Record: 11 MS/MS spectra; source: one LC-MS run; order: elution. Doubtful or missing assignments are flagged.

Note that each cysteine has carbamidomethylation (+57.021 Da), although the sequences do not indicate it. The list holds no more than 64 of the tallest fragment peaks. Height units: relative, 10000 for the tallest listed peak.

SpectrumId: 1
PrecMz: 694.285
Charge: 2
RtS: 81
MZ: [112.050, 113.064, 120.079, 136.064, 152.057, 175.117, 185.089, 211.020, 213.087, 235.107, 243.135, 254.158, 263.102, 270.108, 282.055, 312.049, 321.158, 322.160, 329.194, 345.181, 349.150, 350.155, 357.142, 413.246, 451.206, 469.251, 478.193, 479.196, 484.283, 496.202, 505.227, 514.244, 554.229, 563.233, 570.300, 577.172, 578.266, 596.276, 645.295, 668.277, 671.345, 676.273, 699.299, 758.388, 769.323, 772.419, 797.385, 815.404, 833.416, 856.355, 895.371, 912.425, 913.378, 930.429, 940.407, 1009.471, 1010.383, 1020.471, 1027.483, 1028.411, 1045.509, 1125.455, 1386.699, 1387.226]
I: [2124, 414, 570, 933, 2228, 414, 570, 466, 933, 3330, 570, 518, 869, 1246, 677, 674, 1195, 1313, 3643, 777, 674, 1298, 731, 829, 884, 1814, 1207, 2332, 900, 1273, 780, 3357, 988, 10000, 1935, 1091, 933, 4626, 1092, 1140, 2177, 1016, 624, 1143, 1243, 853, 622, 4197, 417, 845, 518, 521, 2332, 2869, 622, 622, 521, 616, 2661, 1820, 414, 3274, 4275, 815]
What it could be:
#1 DFPDGSTTAS[Phospho]PGR	probable
Modifications: phosphorylation on S10 | Formula: C54H83N16O25P | Residues the ladder does not order: D1-F2, T8-S10, P11-G12
Marked peaks:
- y1, 175.12
- y3, 329.19
- y6, 668.28
- y7, 769.32
- y8, 856.36
- y9, 913.38
- y10, 1028.41
- y11, 1125.46
- y11 2+, 563.23
- b2, 263.10
- y5-H3PO4, 469.25
- y6-H3PO4, 570.30
- y7-H3PO4, 671.35
- y8-H3PO4, 758.39
- y9-H3PO4, 815.40
- y9-H2O, 895.37
- y10-H3PO4, 930.43
- y10-H2O, 1010.38
- y11-H3PO4, 1027.48
- y11-H3PO4 2+, 514.24
- y11-H2O 2+, 554.23
- a2, 235.11
- precursor-H3PO4 2+, 645.30
- internal-PD, 213.09
- internal-PDG, 270.11
- internal-PDGS, 357.14
- imm F, 120.08

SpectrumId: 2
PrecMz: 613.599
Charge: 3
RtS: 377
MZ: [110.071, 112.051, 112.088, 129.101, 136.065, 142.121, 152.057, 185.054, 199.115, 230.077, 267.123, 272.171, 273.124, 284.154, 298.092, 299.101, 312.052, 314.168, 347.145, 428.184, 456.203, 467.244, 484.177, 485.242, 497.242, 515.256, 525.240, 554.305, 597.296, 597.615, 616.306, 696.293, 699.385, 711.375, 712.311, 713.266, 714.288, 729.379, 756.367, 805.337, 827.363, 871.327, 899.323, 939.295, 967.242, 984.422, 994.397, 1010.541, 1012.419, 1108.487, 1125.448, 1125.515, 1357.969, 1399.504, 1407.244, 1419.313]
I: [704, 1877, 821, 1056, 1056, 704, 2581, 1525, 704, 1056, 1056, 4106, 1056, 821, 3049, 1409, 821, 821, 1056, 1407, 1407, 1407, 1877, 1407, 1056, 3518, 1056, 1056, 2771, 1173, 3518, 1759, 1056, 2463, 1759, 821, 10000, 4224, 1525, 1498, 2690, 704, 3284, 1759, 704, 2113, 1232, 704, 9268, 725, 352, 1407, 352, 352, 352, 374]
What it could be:
#1 DNSVCHEGIITSSS[Phospho]PR	likely
#2 DNSVCHEGIITSS[Phospho]SPR	unlikely
Positional isomers that this scan does not fully resolve.
Marked peaks for the first candidate:
- y2, 272.17
- y6, 714.29
- y7, 827.36
- y12 2+, 712.31
- b2, 230.08
- b6, 713.27
- b8, 899.32
- b9, 1012.42
- b10, 1125.52
- y5-H3PO4, 515.26
- y6-H3PO4, 616.31
- y7-H3PO4, 729.38
- y14-H3PO4 2+, 756.37
- b3-H2O, 299.10
- b9-H2O, 994.40
- b10-NH3, 1108.49
- a9, 984.42
- imm H, 110.07
- imm R-NH3, 112.09

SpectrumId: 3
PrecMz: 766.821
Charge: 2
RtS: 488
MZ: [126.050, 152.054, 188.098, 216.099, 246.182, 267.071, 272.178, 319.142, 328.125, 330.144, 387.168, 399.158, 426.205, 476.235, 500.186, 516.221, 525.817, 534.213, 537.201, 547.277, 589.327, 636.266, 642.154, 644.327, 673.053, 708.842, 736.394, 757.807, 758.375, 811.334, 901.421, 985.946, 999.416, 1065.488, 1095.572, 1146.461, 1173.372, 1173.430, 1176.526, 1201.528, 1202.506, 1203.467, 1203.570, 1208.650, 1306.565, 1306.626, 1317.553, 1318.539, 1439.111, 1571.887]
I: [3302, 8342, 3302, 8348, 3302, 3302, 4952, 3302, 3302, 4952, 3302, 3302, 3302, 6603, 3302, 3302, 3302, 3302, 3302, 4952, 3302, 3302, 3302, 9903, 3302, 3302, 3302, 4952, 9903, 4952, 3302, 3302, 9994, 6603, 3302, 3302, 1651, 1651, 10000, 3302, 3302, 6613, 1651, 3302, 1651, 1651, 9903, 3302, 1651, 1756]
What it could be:
#1 SQNGFTSS[Phospho]PADDVK	likely
#2 SQNGFT[Phospho]SSPADDVK	unlikely
#3 SQNGFTS[Phospho]SPADDVK	unlikely
Positional isomers that this scan does not fully resolve.
Marked peaks for the first candidate:
- y2, 246.18
- y4, 476.24
- y5, 547.28
- y6, 644.33
- y7, 811.33
- y9, 999.42
- y10, 1146.46
- y12, 1317.55
- b2, 216.10
- b3, 330.14
- b4, 387.17
- y9-H3PO4, 901.42
- b5-H2O, 516.22
- precursor-H2O 2+, 757.81
- internal-NGF, 319.14
- internal-PADD, 399.16

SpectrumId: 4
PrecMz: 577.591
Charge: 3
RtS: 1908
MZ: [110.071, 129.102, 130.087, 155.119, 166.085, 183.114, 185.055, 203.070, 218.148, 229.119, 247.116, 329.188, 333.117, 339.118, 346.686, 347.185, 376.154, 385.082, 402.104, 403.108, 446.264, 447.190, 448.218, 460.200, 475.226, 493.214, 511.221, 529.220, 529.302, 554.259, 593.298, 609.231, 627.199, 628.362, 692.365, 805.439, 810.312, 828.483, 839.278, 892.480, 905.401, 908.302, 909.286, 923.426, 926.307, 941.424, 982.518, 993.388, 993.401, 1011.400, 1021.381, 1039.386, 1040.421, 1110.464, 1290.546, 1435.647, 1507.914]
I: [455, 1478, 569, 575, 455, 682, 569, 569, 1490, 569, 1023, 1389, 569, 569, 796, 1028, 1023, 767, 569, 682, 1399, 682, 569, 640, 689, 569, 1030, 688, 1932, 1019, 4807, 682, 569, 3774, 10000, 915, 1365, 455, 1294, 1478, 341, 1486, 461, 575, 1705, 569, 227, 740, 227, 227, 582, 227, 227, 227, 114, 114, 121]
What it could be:
#1 DDKTS[Phospho]PDSIVM[Oxidation]VEAK	confident
Modifications: phosphorylation on S5 and oxidation on M11 | Formula: C68H116N17O31PS | Residues the ladder does not order: D1-T4, P6-D7, V12-E13, A14-K15
Marked peaks:
- y2, 218.15
- y4, 446.26
- y5, 593.30
- y6, 692.37
- y6 2+, 346.69
- y7, 805.44
- y8, 892.48
- b4, 460.20
- b5, 627.20
- b7, 839.28
- b8, 926.31
- b9, 1039.39
- y1-H2O, 129.10
- y1-NH3, 130.09
- y3-H2O, 329.19
- y6-CH4SO, 628.36
- y8-CH4SO, 828.48
- b5-H3PO4, 529.22
- b8-H2O, 908.30
- b8-NH3, 909.29
- b9-H3PO4, 941.42
- b9-H2O, 1021.38
- a9, 1011.40
- internal-VE, 229.12
- internal-M[Oxidation]VE, 376.15
- internal-M[Oxidation]VEA, 447.19

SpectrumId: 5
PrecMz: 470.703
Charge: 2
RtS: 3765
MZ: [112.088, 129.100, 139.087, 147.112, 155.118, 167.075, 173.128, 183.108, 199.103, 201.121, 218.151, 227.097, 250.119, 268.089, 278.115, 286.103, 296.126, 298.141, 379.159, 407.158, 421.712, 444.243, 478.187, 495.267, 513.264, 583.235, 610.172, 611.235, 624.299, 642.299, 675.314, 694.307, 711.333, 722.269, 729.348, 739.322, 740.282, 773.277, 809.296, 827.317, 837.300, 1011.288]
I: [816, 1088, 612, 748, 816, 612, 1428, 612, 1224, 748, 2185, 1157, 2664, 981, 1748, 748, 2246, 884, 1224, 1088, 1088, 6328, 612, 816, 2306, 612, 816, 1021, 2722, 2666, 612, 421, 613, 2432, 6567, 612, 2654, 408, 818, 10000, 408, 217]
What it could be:
#1 LSES[Phospho]PEAK	confident
Modifications: phosphorylation on S4 | Formula: C36H62N9O18P | Residues the ladder does not order: P5-E6
Marked peaks:
- y1, 147.11
- y2, 218.15
- y4, 444.24
- y5, 611.24
- y6, 740.28
- y7, 827.32
- b2, 201.12
- y5-H3PO4, 513.26
- y6-H3PO4, 642.30
- y6-H2O, 722.27
- y7-H3PO4, 729.35
- y7-H2O, 809.30
- a2, 173.13
- precursor-H3PO4 2+, 421.71
- internal-PEA, 298.14

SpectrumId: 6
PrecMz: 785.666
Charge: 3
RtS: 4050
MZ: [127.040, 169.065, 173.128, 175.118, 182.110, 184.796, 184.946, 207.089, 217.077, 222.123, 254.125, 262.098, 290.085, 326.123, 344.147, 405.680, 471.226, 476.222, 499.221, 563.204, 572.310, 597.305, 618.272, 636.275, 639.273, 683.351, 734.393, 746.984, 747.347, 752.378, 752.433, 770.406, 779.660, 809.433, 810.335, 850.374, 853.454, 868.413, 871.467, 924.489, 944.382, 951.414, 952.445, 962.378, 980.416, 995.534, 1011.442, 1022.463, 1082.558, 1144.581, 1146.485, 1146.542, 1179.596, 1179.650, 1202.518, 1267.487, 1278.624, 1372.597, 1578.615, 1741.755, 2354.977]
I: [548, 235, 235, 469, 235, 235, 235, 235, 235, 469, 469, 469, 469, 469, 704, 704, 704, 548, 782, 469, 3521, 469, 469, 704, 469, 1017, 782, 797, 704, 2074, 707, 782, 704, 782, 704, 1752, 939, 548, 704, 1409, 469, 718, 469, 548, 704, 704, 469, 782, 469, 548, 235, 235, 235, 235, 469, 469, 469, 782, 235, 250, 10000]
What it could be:
#1 HSHHHSSST[Phospho]PSAATPT[Phospho]PTAGAR	possible
#2 HSHHHSSS[Phospho]TPSAATPT[Phospho]PTAGAR	unlikely
#3 HSHHHSSST[Phospho]PSAAT[Phospho]PTPTAGAR	unlikely
#4 HSHHHSSS[Phospho]TPSAAT[Phospho]PTPTAGAR	unlikely
Positional isomers that this scan does not fully resolve.
Marked peaks for the first candidate:
- y1, 175.12
- y6, 572.31
- y8, 850.37
- y9, 951.41
- y9 2+, 476.22
- y10, 1022.46
- b4, 499.22
- b5, 636.28
- b7, 810.34
- b7 2+, 405.68
- y9-H3PO4, 853.45
- y10-H3PO4, 924.49
- y11-H3PO4, 995.53
- y12-H3PO4, 1082.56
- y13-H3PO4, 1179.60
- b2-H2O, 207.09
- b3-H2O, 344.15
- b5-H2O, 618.27
- b9-H3PO4, 980.42
- precursor-H2O 3+, 779.66

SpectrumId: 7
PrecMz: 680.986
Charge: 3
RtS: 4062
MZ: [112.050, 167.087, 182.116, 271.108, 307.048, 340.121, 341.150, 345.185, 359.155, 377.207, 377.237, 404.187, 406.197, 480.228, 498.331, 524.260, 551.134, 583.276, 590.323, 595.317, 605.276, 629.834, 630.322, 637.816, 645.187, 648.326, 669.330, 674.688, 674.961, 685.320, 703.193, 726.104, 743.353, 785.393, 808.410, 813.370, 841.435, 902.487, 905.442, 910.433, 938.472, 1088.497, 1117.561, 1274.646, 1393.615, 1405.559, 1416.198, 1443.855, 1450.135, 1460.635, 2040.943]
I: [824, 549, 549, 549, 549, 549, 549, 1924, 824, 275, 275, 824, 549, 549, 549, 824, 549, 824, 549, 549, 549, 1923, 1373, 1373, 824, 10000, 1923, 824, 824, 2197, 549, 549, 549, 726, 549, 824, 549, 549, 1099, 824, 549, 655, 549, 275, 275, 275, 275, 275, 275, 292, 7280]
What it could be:
#1 STRPQDAGPHARPPS[Phospho]SSGR	likely
#2 STRPQDAGPHARPPSSS[Phospho]GR	unlikely
#3 STRPQDAGPHARPPSS[Phospho]SGR	unlikely
Positional isomers that this scan does not fully resolve.
Marked peaks for the first candidate:
- y4, 406.20
- b3, 345.19
- b6, 685.32
- b8, 813.37
- b9, 910.43
- b10 2+, 524.26
- b12, 1274.65
- b12 2+, 637.82
- y7-H3PO4, 669.33
- y13-H3PO4 2+, 629.83
- precursor-H3PO4 3+, 648.33
- precursor-H2O 3+, 674.96

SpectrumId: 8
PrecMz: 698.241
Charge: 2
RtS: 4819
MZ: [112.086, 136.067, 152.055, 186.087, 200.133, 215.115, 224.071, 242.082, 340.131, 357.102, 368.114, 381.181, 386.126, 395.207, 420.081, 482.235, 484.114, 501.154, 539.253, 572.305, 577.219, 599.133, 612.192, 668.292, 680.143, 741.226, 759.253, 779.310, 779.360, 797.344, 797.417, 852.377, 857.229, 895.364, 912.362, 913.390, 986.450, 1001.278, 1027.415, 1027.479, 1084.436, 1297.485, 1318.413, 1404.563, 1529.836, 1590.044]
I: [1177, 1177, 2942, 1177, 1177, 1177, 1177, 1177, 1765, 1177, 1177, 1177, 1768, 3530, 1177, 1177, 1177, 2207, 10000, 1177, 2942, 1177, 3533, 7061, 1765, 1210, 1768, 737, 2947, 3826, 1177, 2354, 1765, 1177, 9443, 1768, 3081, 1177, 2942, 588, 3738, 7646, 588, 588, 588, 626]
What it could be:
#1 SGS[Phospho]GDDEEGSYGR	likely
#2 S[Phospho]GSGDDEEGSYGR	unlikely
Positional isomers that this scan does not fully resolve.
Marked peaks for the first candidate:
- y3, 395.21
- y4, 482.24
- y5, 539.25
- y6, 668.29
- y7, 797.34
- y8, 912.36
- y9, 1027.42
- y10, 1084.44
- b5, 484.11
- b6, 599.13
- b8, 857.23
- b10, 1001.28
- y2-NH3, 215.12
- y11-H3PO4 2+, 577.22
- b5-H3PO4, 386.13
- b6-H3PO4, 501.15
- b8-H3PO4, 759.25
- imm R-NH3, 112.09

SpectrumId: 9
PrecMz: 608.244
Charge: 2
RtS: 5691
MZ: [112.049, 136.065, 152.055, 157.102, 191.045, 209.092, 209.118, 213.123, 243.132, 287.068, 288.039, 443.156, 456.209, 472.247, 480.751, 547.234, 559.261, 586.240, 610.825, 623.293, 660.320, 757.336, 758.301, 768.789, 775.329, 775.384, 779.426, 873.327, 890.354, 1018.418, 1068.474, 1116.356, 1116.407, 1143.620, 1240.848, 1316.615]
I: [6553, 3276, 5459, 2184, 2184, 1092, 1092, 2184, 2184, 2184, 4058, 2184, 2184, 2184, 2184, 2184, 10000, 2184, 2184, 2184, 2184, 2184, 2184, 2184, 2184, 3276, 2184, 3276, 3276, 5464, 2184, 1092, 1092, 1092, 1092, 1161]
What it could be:
#1 VGADDLSDS[Phospho]EK	probable
#2 VGADDLS[Phospho]DSEK	unlikely
Positional isomers that this scan does not fully resolve.
Modifications: phosphorylation on S9 | Formula: C45H75N12O25P | Residues the ladder does not order: G2-D4, L6-D8, S9-K11
Marked peaks for the first candidate:
- y3, 443.16
- y6, 758.30
- y7, 873.33
- y10, 1116.41
- y5-H3PO4, 547.23
- y6-H3PO4, 660.32
- y10-H3PO4, 1018.42
- precursor-H3PO4 2+, 559.26

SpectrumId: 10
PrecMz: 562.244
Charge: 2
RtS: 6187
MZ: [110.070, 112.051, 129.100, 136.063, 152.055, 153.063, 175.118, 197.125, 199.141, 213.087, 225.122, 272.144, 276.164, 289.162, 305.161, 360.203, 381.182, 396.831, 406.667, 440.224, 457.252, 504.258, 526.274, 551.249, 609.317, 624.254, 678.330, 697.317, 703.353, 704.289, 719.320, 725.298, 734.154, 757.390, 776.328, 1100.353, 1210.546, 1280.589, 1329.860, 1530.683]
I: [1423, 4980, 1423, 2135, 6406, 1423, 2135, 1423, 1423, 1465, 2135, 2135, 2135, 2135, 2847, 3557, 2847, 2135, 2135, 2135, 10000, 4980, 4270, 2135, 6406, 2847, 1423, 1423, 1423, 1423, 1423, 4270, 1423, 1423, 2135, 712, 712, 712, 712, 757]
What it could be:
#1 [Gln->pyro-Glu]-QISSTS[Phospho]PANR	confident
Modifications: cyclisation to pyroglutamate on the N-terminus and phosphorylation on S6 | Formula: C42H71N14O20P | Residues the ladder does not order: Q1-I2
Marked peaks:
- y1, 175.12
- y2, 289.16
- y3, 360.20
- y4, 457.25
- y5, 624.25
- y6, 725.30
- y7 2+, 406.67
- b2, 225.12
- y4-NH3, 440.22
- y5-H3PO4, 526.27
- b4-H2O, 381.18
- a2, 197.13

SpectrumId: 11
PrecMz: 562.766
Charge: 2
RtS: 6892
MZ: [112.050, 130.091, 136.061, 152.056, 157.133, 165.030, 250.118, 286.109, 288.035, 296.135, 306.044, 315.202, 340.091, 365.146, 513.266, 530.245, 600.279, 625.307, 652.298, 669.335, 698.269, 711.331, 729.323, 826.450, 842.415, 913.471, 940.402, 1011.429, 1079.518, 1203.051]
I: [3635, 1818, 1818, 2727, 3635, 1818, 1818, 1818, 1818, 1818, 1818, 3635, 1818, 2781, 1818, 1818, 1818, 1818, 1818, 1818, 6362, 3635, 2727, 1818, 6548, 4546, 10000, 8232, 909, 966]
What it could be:
#1 IALESES[Phospho]PAK	likely
#2 IALES[Phospho]ESPAK	unlikely
Positional isomers that this scan does not fully resolve.
Marked peaks for the first candidate:
- y3, 315.20
- y6, 698.27
- y8, 940.40
- y9, 1011.43
- y5-H3PO4, 513.27
- y8-H3PO4, 842.42
- y9-H3PO4, 913.47
- b6-H2O, 625.31
- a2, 157.13

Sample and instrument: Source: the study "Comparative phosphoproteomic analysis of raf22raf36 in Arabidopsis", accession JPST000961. Species sampled: Arabidopsis thaliana. Digest: trypsin. The experiment used TripleTOF 5600 as its mass spectrometer.